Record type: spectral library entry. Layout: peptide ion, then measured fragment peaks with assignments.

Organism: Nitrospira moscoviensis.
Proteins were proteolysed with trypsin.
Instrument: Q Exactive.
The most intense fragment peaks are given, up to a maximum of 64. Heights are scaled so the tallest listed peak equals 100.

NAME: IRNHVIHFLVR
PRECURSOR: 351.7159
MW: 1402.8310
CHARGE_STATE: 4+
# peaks
733.447; 13 = b6
716.419; 2 = b6-NH3
705.454; 7 = a6
671.402; 6 = y5
620.364; 11 = b5
603.341; 2 = b5-NH3
592.367; 7 = a5
534.341; 21 = y4
521.295; 16 = b4
504.270; 5 = b4-NH3
493.300; 4 = a4
435.758; 3 = b7^2+
421.760; 3
408.212; 2 = internal RNH
387.272; 31 = y3
384.237; 3 = b3
380.215; 2
370.245; 2 = y3-NH3
336.203; 10 = y5^2+
334.165; 2
333.187; 2
310.685; 3 = b5^2+
305.223; 7
299.147; 3
296.688; 4
285.135; 2 = internal HF
281.509; 2
276.992; 4
275.833; 2
274.188; 30 = y2
270.192; 3 = b2
261.156; 6
257.162; 7 = y2-NH3
257.139; 2 = internal HF-CO
253.166; 6 = b2-NH3
252.639; 3 = b4-NH3^2+
251.151; 4 = internal IH
247.153; 18
238.640; 4
234.125; 2
233.165; 8
232.943; 5
223.156; 5 = internal IH-CO
213.160; 3 = internal VI
202.108; 2
193.098; 12
185.165; 7 = internal VI-CO
181.085; 2
178.134; 2
175.119; 26 = y1
168.999; 6
166.061; 5
158.093; 5 = y1-NH3
150.092; 6
142.098; 4
134.994; 2
129.103; 2
123.117; 2
123.080; 3
120.081; 79 = Imm-F
116.071; 2
110.072; 100 = Imm-H
103.055; 3
101.060; 2
//
Match confidence: 0.99

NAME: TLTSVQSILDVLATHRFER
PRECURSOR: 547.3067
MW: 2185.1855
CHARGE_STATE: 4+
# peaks
1012.534; 4 = y8-NH3
899.452; 7 = y7-NH3
856.447; 3
842.964; 8 = y14^2+
834.954; 7 = y14-NH3^2+ isotope
834.455; 6 = y14-NH3^2+
833.956; 3 = y14-H2O^2+
828.411; 4 = y6-NH3
825.949; 3
779.434; 18 = y13^2+ isotope
778.931; 17 = y13^2+
770.421; 3 = y13-NH3^2+
735.419; 6 = y12^2+
727.384; 3
699.375; 6 = b7-H2O
681.361; 4
678.874; 36 = y11^2+
670.366; 5 = y11-NH3^2+
622.332; 30 = y10^2+
613.822; 3 = y10-NH3^2+
613.331; 3
590.307; 4 = y4-NH3
564.819; 26 = y9^2+
556.307; 5 = y9-NH3^2+
515.285; 14 = y8^2+
484.281; 7 = b5-H2O
466.270; 8
458.744; 7 = y7^2+
451.233; 4 = y3
403.223; 5 = b4
385.206; 8 = b4-H2O
367.198; 5
328.188; 7 = internal LDV
316.188; 3 = b3
315.168; 4 = internal SVQ
298.176; 3 = b3-H2O
293.137; 4
284.161; 3
277.143; 3
270.145; 10
266.151; 3
229.118; 6 = internal LD
228.135; 5 = internal VQ
216.098; 4 = internal QS
215.139; 24 = b2
215.103; 3 = internal DV
213.160; 3 = internal VL
201.124; 8 = internal SI
199.181; 4
198.149; 4
198.087; 4 = internal QS-H2O
189.088; 10 = internal TS
187.145; 100 = a2
187.109; 8 = internal SV
185.165; 3 = internal VL-CO
185.128; 3 = internal LA
177.113; 4
175.119; 32 = y1
173.129; 9 = internal SI-CO
171.077; 6 = internal TS-H2O
161.092; 7 = internal TS-CO
159.113; 10 = internal SV-CO
159.092; 4
157.134; 3 = internal LA-CO
//
Match confidence: 0.99